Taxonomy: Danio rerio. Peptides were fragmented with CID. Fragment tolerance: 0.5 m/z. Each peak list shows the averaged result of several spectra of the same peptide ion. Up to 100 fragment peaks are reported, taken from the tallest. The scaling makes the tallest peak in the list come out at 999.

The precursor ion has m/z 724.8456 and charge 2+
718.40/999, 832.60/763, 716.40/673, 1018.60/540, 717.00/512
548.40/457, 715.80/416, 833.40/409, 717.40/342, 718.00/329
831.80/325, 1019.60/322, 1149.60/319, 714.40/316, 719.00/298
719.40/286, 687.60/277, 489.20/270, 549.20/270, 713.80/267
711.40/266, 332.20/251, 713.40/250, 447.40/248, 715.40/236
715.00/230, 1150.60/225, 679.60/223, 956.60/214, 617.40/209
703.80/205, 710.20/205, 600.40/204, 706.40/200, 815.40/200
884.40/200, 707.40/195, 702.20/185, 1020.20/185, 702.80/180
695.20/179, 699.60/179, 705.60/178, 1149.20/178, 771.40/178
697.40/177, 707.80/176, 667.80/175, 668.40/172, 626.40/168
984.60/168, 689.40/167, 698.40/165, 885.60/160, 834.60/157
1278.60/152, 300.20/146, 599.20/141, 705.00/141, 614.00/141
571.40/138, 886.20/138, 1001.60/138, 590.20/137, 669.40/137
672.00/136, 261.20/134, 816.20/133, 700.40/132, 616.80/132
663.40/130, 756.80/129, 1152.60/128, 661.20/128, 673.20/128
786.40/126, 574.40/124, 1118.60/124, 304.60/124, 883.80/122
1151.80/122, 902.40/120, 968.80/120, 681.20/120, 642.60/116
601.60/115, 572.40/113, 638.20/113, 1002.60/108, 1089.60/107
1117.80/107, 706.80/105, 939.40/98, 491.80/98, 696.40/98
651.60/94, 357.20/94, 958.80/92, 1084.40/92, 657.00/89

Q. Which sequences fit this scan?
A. LGEMWNGLTDANK
Assignment confidence: 99%
Other contenders: none close

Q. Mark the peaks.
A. {"y2": 261.20, "b3": 300.20, "y3": 332.20, "y4": 447.40, "y5": 548.40, "b5-H2O": 599.20, "b5": 617.40, "b6-H2O": 713.40, "b6-NH3": 714.40, "p-H2O++": 715.80, "y7": 718.40, "b7-NH3": 771.40, "y8": 832.60, "y8 iso1": 833.40, "b8-NH3": 884.40, "b9-H2O": 984.60, "y9": 1018.60, "y9 iso1": 1019.60, "y10": 1149.60, "y10 iso1": 1150.60, "y11": 1278.60}

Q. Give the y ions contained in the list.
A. y2, y3, y4, y5, y7, y8, y9, y10 and y11.

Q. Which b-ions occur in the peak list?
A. b3 and b5.